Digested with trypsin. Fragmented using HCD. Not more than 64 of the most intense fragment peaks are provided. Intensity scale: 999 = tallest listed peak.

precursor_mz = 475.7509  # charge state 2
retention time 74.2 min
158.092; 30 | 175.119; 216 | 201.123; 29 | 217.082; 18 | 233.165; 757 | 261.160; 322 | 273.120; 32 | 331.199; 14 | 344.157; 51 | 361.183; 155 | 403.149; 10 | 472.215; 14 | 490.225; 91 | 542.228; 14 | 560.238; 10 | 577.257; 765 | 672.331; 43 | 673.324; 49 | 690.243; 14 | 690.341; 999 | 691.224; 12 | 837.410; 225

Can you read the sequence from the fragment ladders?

Converting the precursor at m/z 475.7509 (2+) to neutral mass gives 949.487 Da.

We read the y series from the C-terminus, starting from water plus a proton (19.018):
y1 175.119: +156.101 = R
y(n) 361.183: +186.064 = a gap, perhaps W, or A + D, or E + G
y(n) 490.225: +129.042 = E
y(n) 577.257: +87.032 = S
y(n) 690.341: +113.084 = L/I
y(n) 837.410: +147.069 = F
From: last y ion; to: whole peptide (MH+); difference: 113.08 = L/I

Sequence with mass gaps: LFLSE<gap 186.064>R. Each L may be isoleucine.

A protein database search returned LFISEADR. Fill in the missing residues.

The gap of 186.064 is AD, calculated 186.064.
The peptide's calculated mass is 949.487 Da.

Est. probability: 99%
Peak identities:
158.092 → y1-NH3
175.119 → y1
201.123 → int IS
217.082 → int SE
233.165 → a2
261.160 → b2
273.120 → y2-NH3
344.157 → y3-NH3
361.183 → y3
403.149 → int SEAD
472.215 → y4-H2O
490.225 → y4
577.257 → y5
672.331 → y6-H2O
690.341 → y6
837.410 → y7